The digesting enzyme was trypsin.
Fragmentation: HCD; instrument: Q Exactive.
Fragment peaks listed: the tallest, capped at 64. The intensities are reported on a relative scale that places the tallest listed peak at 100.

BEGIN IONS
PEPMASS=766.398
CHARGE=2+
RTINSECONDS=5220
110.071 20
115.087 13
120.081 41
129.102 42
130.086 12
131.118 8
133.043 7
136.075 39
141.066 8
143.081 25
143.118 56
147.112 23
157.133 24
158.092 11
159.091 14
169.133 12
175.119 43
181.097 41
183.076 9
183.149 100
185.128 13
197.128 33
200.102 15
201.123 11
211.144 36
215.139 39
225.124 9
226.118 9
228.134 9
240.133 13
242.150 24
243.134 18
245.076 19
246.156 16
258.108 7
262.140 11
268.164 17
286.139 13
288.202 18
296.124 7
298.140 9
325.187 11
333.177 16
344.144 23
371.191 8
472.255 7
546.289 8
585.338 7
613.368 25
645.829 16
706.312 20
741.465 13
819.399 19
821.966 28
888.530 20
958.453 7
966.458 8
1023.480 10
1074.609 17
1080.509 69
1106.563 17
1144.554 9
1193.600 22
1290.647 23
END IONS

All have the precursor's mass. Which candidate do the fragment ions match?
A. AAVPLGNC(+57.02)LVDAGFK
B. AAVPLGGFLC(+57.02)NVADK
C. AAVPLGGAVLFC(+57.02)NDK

Option B: AAVPLGGFLC(+57.02)NVADK. In terms of matched b and y ions, the counts are 8 for A, 14 for B and 10 for C.

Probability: 0.99
Peak assignments: {"115.087": "a2+", "120.081": "immonium F", "129.102": "y1-H2O+", "130.086": "y1-NH3+", "133.043": "immonium C(cam)", "143.081": "b2+", "147.112": "y1+", "228.134": "int(LGG)", "242.150": "b3+", "262.140": "y2+", "268.164": "int(AVP)", "286.139": "int(VAD)", "325.187": "int(PLGG)", "333.177": "y3+", "472.255": "int(PLGGF)", "546.289": "y5+", "585.338": "int(PLGGFL)", "645.829": "y12++", "706.312": "y6+", "819.399": "y7+", "966.458": "y8+", "1023.480": "y9+", "1080.509": "y10+", "1193.600": "y11+", "1290.647": "y12+"}